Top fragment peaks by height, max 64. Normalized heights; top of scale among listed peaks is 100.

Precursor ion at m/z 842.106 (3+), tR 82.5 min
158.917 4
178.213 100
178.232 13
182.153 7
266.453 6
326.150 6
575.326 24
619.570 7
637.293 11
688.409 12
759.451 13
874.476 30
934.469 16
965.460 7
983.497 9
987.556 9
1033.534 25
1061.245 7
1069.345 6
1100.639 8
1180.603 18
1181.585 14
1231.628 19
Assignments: 575.33 -> y4, 688.41 -> y5 +I, 759.45 -> y6 +A, 874.48 -> y7 +D, 987.56 -> y8 +I, 1231.63 -> y10 +DE, 637.29 -> b6, 934.47 -> b9 +PSI, 1033.53 -> b10 +V, 1180.60 -> b11 +F
Sequences that fit: {"VAEEHAPSIVFIDEIDAIGTK(+114.04)R": "fairly high"}
Mods: a diglycine remnant of ubiquitin on K21; Elemental formula: C111H178N30O37; Calculated monoisotopic mass: 2523.2969 Da; Bonds covered: 10 of 21; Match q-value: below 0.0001; Protein: 26S proteasome regulatory subunit 4 (PSMC1, P62191); Observed mass: 2523.296 Da; Residues the ladder does not order: V1-A6, P7-I9, D13-E14, G19-R22

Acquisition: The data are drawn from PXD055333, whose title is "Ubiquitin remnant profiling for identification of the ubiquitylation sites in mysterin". Sample species: Homo sapiens. The protease used was trypsin. Fragmentation by HCD; spectra measured on Orbitrap Fusion Lumos.